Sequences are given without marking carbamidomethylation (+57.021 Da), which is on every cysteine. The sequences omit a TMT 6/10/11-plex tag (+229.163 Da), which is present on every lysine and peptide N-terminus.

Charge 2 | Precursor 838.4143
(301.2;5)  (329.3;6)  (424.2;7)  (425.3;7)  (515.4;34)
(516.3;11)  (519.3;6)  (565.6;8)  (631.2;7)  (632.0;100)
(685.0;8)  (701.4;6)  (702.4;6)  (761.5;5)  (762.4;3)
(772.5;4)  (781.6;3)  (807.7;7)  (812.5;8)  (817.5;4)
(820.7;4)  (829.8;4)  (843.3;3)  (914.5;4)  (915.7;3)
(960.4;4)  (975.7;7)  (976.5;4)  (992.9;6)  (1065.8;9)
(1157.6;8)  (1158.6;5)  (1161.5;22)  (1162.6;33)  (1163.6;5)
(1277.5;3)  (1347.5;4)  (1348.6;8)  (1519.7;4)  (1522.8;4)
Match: VADGEAAAGGEWASR
Estimated probability: 0.99
Chemical formula: C68[13C]4H111N20[15N]O25
Theoretical neutral mass: 1674.8165 Da
Error: -1.4 ppm
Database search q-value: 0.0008
From protein: Uncharacterized protein KIAA1671 (KIAA1671, Q9BY89)
Residues: 420-434
Organism: Homo sapiens
Marked peaks:
mz,ion
519.3,y4
1161.5,y12
1347.5,y14 +AD
329.3,b1 +V
515.4,b3 +AD
701.4,b5 +GE
772.5,b6 +A
914.5,b8 +AA
1157.6,b11 +GGE
301.2,a1
516.3,b3 M+1
1158.6,b11 M+1

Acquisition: The specimen is from Homo sapiens. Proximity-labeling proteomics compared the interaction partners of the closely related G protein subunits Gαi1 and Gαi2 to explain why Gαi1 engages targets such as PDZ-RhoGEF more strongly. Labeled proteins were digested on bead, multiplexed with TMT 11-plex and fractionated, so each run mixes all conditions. Digestion of the proteins employed trypsin. Instrument and fragmentation method: Orbitrap Fusion, CID. Fragments were measured at unit resolution, so match them within 0.5 m/z.